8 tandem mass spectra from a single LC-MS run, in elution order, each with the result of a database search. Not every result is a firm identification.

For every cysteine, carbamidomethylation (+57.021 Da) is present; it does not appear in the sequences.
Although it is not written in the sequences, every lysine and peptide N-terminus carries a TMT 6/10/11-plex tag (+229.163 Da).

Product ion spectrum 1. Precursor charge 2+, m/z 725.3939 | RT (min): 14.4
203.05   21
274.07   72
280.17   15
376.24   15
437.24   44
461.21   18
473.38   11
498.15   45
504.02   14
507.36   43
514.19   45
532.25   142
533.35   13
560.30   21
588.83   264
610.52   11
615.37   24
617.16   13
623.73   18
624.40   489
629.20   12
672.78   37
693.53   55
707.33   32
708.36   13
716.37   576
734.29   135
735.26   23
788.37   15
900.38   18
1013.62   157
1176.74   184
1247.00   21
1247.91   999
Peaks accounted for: 203.05 [y2 +PS]; 274.07 [y3 +A]; 437.24 [y4 +Y]; 734.29 [y7 +PSI]; 560.30 [b4]; 900.38 [b8]; 1013.62 [b9 +I]; 1176.74 [b10 +Y]; 1247.91 [b11 +A]; 532.25 [a4 or y5-H2O]; 735.26 [y7 iso1]
What it could be:
* AATSGVPSIYAPS (confidence 0.99)
Protein match: Lipolysis-stimulated lipoprotein receptor (LSR, Q86X29) | Protein's organism: Homo sapiens

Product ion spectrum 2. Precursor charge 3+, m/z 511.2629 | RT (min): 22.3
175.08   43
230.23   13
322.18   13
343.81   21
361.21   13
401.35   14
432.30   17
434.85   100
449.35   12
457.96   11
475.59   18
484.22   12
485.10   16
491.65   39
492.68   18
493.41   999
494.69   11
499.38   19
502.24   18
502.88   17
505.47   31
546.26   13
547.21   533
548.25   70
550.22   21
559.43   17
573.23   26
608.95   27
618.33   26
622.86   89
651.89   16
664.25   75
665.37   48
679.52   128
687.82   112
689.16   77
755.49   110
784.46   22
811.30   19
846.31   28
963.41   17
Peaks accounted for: 175.08 [y1 +R]; 550.22 [y4 +YVI]; 664.25 [y5 +N]; 493.41 [y8²⁺ +ALD(na)]; 547.21 [b3 +MAD]; 618.33 [b4 +A]; 434.85 [b6²⁺ +LD(na)]; 491.65 [b7²⁺ +N]; 573.23 [b8²⁺ +Y]; 622.86 [b9²⁺ +V]; 679.52 [b10²⁺ +I]; 505.47 [precursor-H2O³⁺]; 548.25 [b3 iso1]
What it could be:
* MADALDNYVIR + a sodium ion in place of a proton (+21.982 Da) (site open) (confidence 0.90)
Protein match: Propionyl-CoA carboxylase alpha chain, mitochondrial (PCCA, P05165) | Protein's organism: Homo sapiens

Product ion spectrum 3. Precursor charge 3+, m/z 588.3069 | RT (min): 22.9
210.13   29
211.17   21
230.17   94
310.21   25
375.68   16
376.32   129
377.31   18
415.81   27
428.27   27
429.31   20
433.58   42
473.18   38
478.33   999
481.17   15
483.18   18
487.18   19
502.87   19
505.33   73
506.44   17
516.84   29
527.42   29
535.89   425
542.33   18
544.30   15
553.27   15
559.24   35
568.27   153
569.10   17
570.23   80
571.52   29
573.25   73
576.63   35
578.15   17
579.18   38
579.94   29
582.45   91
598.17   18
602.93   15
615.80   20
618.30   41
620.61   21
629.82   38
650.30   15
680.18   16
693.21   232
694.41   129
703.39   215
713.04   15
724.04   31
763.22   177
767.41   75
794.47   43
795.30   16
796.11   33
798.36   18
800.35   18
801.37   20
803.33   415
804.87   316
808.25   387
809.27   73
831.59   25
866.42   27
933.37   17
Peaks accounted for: no assignments
What it could be: unidentified

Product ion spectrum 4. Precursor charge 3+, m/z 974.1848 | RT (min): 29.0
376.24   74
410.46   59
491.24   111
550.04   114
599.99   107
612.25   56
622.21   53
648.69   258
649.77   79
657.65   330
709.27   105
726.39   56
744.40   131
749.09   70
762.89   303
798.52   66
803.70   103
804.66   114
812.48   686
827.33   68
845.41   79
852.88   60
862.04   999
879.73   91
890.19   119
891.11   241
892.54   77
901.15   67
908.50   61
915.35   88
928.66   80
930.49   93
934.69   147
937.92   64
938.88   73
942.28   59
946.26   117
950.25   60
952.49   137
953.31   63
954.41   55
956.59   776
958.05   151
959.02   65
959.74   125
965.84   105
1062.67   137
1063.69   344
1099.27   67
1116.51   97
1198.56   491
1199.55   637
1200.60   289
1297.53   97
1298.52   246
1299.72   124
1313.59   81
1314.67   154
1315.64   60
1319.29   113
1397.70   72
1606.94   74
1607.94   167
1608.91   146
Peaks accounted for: 915.35 [y7]; 1198.56 [y10 +PAD]; 599.99 [y10²⁺]; 1606.94 [y14]; 612.25 [b4]; 550.04 [b8²⁺]; 1314.67 [b10 +SQ(deam)]; 657.65 [b10²⁺]; 762.89 [b12²⁺ +PL]; 812.48 [b13²⁺ +V]; 862.04 [b14²⁺ +V]; 946.26 [b16²⁺ +PA]; 952.49 [y17-H2O²⁺]; 852.88 [b14-H2O²⁺]; 803.70 [b13-H2O²⁺ or y14²⁺]; 1297.53 [y11 or b10-NH3]; 1315.64 [b10 iso1]
What it could be:
* LPGDHSYVSQ(deam)PLVVPADQQLEIER (confidence 0.70)

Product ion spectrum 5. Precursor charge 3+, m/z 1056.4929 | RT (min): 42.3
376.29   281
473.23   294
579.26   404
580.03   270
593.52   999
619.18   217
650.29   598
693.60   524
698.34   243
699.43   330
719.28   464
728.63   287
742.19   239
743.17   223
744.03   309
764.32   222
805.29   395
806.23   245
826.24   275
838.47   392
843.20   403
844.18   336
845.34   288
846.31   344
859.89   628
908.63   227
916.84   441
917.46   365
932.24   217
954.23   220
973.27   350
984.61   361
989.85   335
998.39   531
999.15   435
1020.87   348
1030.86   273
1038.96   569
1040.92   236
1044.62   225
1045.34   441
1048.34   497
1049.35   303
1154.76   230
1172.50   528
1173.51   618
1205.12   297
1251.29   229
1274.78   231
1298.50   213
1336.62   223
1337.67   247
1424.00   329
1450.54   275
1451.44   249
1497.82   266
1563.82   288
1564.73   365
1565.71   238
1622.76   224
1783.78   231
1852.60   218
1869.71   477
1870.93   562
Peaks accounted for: 579.26 [y4]; 742.19 [y5 +Y]; 843.20 [y6 +T]; 1172.50 [y9 +LSE]; 1564.73 [y12 +N(deam)NY]; 1869.71 [y15 +SSM]; 1274.78 [y21²⁺]; 619.18 [b3 +LFE]; 805.29 [b5 +GE]; 1048.34 [b7 +NE]; 593.52 [b8²⁺ +H]; 1298.50 [b9 +L]; 650.29 [b9²⁺]; 693.60 [b10²⁺ +S]; 859.89 [b13²⁺ +SMN(deam)]; 916.84 [b14²⁺ +N]; 998.39 [b15²⁺ +Y]; 1424.00 [b22²⁺]; 826.24 [y6-NH3]; 954.23 [y7-H2O]; 1852.60 [y15-NH3]; 806.23 [b5 iso1]; 1049.35 [b7 iso1]; 1565.71 [y12 iso1]
What it could be:
* LFEGENEHLSSMN(deam)NYLSETYQEFR (confidence 0.40)
* LFEGENEHLSSMNN(deam)YLSETYQEFR (confidence 0.35)
* LFEGENEHLSSMNNYLSETYQ(deam)EFR (confidence 0.10)
The peaks do not settle the modification site.
Protein match: Ras GTPase-activating-like protein IQGAP2 (IQGAP2, Q13576) | Protein's organism: Homo sapiens

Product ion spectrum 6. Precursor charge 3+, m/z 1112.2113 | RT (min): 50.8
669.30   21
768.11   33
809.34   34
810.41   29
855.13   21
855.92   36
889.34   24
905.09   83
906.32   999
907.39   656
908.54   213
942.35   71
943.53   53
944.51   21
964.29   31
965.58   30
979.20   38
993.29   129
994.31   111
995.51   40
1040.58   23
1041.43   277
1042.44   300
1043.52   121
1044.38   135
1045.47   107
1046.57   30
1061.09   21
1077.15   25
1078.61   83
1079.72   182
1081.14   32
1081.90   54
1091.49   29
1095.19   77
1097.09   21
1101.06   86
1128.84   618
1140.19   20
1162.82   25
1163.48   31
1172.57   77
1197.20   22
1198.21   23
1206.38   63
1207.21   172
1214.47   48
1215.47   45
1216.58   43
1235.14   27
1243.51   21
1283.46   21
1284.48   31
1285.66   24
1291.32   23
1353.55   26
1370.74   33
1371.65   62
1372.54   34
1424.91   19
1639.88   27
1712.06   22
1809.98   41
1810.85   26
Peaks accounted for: 809.34 [y7]; 906.32 [y8 +P]; 993.29 [y9 +S]; 1197.20 [y23²⁺]; 1371.65 [y26²⁺ +EGY]; 942.35 [b6]; 1041.43 [b7 +V]; 1353.55 [b10 +PSQ]; 905.09 [b15²⁺]; 1078.61 [b18²⁺ +FEA]; 907.39 [y8 iso1]; 943.53 [b6 iso1]
What it could be:
* SYIEGYVPSQADVAVFEAVSSPPPADLCH (confidence 0.90)
Protein match: Elongation factor 1-beta (EEF1B2, P24534) | Protein's organism: Homo sapiens

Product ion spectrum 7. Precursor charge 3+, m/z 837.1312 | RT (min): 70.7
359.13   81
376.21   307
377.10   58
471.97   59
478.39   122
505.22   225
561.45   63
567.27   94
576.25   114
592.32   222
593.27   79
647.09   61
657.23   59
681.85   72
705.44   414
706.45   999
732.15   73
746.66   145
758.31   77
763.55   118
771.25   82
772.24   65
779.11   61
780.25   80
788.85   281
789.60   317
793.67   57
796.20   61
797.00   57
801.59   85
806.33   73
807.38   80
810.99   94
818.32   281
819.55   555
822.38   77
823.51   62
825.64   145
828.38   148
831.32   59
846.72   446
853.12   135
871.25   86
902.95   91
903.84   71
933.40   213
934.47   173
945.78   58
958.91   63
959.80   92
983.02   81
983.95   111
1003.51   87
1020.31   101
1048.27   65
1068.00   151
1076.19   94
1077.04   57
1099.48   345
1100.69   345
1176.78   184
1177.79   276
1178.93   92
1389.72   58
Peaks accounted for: 376.21 [y1 +K]; 505.22 [y2 +E]; 592.32 [y3 +S]; 705.44 [y4 +I]; 818.32 [y5 +I]; 933.40 [y6 +D]; 763.55 [y12²⁺]; 819.55 [y13²⁺ +I]; 1076.19 [y18²⁺]; 359.13 [b1 +E]; 657.23 [b4 +LGQ]; 758.31 [b5 +T]; 871.25 [b6 +L]; 788.85 [b13²⁺]; 846.72 [b14²⁺ +D]; 902.95 [b15²⁺ +I]; 959.80 [b16²⁺ +I]; 1003.51 [b17²⁺ +S]; 810.99 [y13-H2O²⁺]; 831.32 [precursor-H2O³⁺]; 377.10 [y1 iso1]; 593.27 [y3 iso1]
What it could be:
* ELGQTLIDGGILDDIISEK plus a sodium ion in place of a proton (+21.982 Da), site not determined (confidence 0.90)
Protein match: Utrophin (UTRN, P46939) | Protein's organism: Homo sapiens

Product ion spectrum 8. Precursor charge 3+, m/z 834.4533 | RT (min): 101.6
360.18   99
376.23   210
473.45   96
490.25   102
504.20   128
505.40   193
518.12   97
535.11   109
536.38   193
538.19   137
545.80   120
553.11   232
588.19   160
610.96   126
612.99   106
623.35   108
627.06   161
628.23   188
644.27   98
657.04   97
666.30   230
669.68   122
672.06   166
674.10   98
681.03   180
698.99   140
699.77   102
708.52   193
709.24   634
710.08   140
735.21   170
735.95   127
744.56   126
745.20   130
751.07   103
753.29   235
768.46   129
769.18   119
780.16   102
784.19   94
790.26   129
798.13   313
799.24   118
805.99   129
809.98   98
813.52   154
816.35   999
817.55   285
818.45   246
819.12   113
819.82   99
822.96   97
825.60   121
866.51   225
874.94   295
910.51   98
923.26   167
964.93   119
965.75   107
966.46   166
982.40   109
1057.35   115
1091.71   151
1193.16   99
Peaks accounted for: 553.11 [y5]; 666.30 [y6 +L]; 753.29 [y7 +S]; 866.51 [y8 +L]; 805.99 [y15²⁺]; 769.18 [b12²⁺]; 874.94 [b14²⁺ +VL]
What it could be:
* FNTPAMYVAIQAVLSLYASGR (confidence 0.90)

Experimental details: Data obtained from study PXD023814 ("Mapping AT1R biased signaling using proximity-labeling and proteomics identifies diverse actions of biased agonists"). The material is from Homo sapiens. The sample: material: cells (streptavidin-enriched proximity-labeled proteins); genotype: doxycycline-inducible AT1R-APEX overexpression; extract: biotin-streptavidin enrichment; method: TMT multiplexed labeling, Orbitrap. Digestion: trypsin. Fragmentation | CID. MS2 resolution: low (0.5 m/z tolerance).